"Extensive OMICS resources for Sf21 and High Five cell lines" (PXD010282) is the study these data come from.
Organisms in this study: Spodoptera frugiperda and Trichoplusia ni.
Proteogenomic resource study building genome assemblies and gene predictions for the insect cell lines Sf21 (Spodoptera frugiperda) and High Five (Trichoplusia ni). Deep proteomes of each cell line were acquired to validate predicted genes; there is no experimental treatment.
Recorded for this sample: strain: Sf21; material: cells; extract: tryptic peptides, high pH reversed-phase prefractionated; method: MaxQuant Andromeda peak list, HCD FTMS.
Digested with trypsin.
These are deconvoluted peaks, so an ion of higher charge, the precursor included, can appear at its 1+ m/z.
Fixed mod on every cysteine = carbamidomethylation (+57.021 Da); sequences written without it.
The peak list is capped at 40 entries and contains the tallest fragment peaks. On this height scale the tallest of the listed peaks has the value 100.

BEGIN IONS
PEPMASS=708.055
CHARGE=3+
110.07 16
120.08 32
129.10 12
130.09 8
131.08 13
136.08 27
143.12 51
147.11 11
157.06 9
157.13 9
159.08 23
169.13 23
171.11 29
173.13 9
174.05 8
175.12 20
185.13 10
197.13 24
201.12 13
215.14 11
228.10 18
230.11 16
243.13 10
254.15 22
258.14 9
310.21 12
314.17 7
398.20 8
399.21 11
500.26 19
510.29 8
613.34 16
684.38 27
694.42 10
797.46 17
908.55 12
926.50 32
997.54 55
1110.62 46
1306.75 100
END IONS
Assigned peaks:
y(1) +R: 175.12
y(3) +HS: 399.21
y(4) +T: 500.26
y(5) +L: 613.34
y(6) +A: 684.38
y(7) +L: 797.46
y(8) +E: 926.50
y(9) +A: 997.54
y(10) +L: 1110.62
y(12) +PV: 1306.75
b(2) +GL: 171.11
b(3) +S: 258.14
b(5)-H2O: 398.20
a(2): 143.12
internal SA-CO: 131.08
internal AL-CO: 157.13
internal SA: 159.08
internal PV-CO: 169.13
internal LS-CO: 173.13
internal AL: 185.13
internal PV: 197.13
internal LS: 201.12
internal LT: 215.14
internal EL: 243.13
internal PVL: 310.21
internal LAE: 314.17
internal PVLAE: 510.29
immonium H: 110.07
Peptide candidates:
1. GLSSALSAEPVLAELALTHSR - high, 99%
PTMs: none; Calculated mass: 2121.1430 Da; Intensity explained: 77%; Backbone bonds with an ion: 12 of 20; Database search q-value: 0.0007; Order taken from the database: G1-L2, S4-E9, P10-V11, H19-S20